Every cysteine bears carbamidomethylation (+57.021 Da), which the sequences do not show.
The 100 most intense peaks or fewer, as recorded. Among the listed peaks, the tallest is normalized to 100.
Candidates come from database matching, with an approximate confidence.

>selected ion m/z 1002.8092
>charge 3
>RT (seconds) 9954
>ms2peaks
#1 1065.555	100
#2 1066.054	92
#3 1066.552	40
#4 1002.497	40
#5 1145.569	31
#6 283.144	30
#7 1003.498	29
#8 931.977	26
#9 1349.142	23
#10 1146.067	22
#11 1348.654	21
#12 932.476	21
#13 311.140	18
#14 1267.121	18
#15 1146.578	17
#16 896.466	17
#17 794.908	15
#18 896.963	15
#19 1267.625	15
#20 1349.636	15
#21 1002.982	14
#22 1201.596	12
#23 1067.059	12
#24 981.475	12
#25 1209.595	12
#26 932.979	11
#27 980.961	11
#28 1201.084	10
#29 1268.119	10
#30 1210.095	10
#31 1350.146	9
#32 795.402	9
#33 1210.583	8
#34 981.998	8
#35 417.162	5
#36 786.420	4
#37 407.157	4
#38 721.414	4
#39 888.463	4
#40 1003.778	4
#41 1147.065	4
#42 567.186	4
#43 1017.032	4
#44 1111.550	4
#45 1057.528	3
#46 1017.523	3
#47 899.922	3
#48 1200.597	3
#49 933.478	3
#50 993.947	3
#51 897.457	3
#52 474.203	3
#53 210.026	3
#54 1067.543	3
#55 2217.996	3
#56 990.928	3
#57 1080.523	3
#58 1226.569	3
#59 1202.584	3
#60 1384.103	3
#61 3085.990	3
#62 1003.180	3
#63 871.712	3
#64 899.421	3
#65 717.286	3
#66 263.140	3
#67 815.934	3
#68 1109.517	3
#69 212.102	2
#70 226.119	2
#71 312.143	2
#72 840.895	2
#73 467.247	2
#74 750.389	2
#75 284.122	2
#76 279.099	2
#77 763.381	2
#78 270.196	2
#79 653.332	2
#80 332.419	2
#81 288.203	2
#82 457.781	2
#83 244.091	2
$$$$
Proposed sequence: YFYDQCPAVAGYGPIEQ(+0.98)LPDYNRIR (0.90)
Chemical formula: C137H196N34O41S | Monoisotopic mass: 3005.4018 Da | Explained intensity: 66% | Source protein: Cytochrome b-c1 complex subunit 1, mitochondrial (Uqcrc1, Q9CZ13) | Residues: 448-472 | Organism: Mus musculus | Order not shown by the fragments: Y1-F2, A8-V9, G11-Y12, G13-L18, P19-D20, Y21-R23, I24-R25
Peak annotations: 288.203 [y2]; 721.414 [y5]; 467.247 [y7++]; 786.420 [y13++]; 896.466 [y15++]; 931.977 [y16++]; 1017.032 [y18++]; 1065.555 [y19++]; 1145.569 [y20++]; 1209.595 [y21++]; 1267.121 [y22++]; 1348.654 [y23++]; 311.140 [b2]; 474.203 [b3]; 717.286 [b5]; 1200.597 [y21-H2O++]; 1201.084 [y21-NH3++]; 283.144 [a2]; 244.091 [internal DQ]; 279.099 [internal YD]; 407.157 [internal YDQ]; 567.186 [internal YDQC]; 312.143 [b2 M+1]; 896.963 [y15++ M+1]; 897.457 [y15++ M+2]; 932.476 [y16++ M+1]; 932.979 [y16++ M+2]; 933.478 [y16++ M+3]; 1066.054 [y19++ M+1]; 1066.552 [y19++ M+2]; 1067.059 [y19++ M+3]; 1146.067 [y20++ M+1]; 1146.578 [y20++ M+2]; 1210.095 [y21++ M+1]; 1267.625 [y22++ M+1]; 1268.119 [y22++ M+2]

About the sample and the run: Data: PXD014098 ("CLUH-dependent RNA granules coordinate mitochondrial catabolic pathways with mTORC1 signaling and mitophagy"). The biological material was derived from Mus musculus. Conditions of this sample: material: primary hepatocytes; genotype: liver-specific Cluh knockout. Proteolysis was carried out with trypsin. Spectra from Q Exactive, fragmentation method HCD.